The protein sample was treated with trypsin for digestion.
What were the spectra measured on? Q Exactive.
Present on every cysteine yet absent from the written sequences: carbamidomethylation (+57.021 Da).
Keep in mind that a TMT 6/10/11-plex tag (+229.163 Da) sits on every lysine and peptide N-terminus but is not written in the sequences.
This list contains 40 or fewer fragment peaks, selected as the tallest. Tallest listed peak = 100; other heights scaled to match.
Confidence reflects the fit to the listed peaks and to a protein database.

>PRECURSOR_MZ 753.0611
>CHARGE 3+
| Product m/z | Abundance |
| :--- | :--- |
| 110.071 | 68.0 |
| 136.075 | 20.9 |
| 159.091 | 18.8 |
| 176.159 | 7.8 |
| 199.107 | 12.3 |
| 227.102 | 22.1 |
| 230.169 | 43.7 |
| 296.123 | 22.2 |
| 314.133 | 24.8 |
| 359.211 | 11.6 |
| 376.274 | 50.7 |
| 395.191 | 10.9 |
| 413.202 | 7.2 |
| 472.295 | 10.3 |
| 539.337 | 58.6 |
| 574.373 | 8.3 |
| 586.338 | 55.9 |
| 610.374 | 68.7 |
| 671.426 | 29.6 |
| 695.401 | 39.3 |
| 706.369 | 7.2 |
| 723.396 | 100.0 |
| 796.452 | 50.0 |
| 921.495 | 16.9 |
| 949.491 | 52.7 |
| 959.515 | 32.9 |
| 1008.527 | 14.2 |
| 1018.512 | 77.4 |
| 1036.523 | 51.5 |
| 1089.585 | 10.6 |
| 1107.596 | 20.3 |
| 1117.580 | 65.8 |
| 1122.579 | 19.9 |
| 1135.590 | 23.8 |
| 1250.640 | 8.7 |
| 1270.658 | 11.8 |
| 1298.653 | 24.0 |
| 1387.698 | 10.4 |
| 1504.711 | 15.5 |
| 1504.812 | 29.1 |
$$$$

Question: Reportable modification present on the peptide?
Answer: No, none.

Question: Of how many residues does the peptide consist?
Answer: Peptide length = 14 residues.

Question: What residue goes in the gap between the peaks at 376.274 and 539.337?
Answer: The gap comes to 163.063. The residue that fits is tyrosine (Y), residue mass 163.063.

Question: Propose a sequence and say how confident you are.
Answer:
#1 EINHPESVYYWAYK, 0.99

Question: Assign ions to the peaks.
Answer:
- 110.071: imm H
- 136.075: imm Y
- 159.091: imm W
- 199.107: PE-CO internal
- 227.102: PE internal
- 230.169: tag ion
- 296.123: PES-H2O internal
- 314.133: PES internal
- 359.211: b1
- 376.274: y1
- 413.202: PESV internal
- 472.295: b2
- 539.337: y2
- 586.338: b3
- 610.374: y3
- 695.401: a4
- 706.369: b4-NH3
- 723.396: b4
- 796.452: y4
- 921.495: a6
- 949.491: b6
- 959.515: y5
- 1008.527: a7
- 1018.512: b7-H2O
- 1036.523: b7
- 1107.596: a8
- 1117.580: b8-H2O
- 1122.579: y6
- 1135.590: b8
- 1270.658: a9
- 1298.653: b9